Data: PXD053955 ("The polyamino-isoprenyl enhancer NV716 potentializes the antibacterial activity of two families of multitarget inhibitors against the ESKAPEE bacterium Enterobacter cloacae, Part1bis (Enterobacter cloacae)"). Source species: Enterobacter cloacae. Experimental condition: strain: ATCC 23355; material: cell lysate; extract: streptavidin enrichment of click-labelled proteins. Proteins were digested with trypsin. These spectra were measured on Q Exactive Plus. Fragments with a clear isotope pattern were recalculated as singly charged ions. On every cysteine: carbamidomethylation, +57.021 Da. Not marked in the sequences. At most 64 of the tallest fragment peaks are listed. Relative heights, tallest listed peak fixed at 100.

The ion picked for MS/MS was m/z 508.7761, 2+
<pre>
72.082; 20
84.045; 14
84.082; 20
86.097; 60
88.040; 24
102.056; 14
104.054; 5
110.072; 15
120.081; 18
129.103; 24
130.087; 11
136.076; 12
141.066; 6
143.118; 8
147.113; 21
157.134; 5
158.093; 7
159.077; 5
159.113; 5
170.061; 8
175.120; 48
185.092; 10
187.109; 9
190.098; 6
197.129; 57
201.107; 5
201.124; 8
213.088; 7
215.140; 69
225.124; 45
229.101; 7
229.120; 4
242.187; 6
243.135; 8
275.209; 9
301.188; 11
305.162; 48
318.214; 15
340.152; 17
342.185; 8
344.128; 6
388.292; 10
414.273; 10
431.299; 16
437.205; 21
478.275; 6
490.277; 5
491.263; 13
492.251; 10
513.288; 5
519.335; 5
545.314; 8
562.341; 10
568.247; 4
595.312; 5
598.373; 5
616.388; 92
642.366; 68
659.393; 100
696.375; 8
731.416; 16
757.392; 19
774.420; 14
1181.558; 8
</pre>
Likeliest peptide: ELDPMLK(+43.01)K (0.90)
Monoisotopic mass: 1015.5372 Da
Intensity explained: 59%
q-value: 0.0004
Measured neutral mass: 1015.538 Da
Identified fragments:
y1 147.11
y2 318.21
y3 431.30
y4 562.34
y5 659.39
y6 774.42
b2 243.14
y1-H2O 129.10
y1-NH3 130.09
y2-NH3 301.19
y3-NH3 414.27
y4-NH3 545.31
y5-NH3 642.37
y6-NH3 757.39
b2-H2O 225.12
b3-H2O 340.15
b4-H2O 437.21
b5-H2O 568.25
a1 102.06
a2 215.14
int. DP-CO 185.09
int. PM-CO 201.11
int. LD-CO 201.12
int. DP 213.09
int. PM 229.10
int. LD 229.12
int. PML 342.19
int. DPM 344.13
int. PMLK(+43.01) 513.29
immonium E-H2O 84.05
immonium K-NH3 84.08
immonium L/I 86.10
immonium D 88.04
immonium M 104.05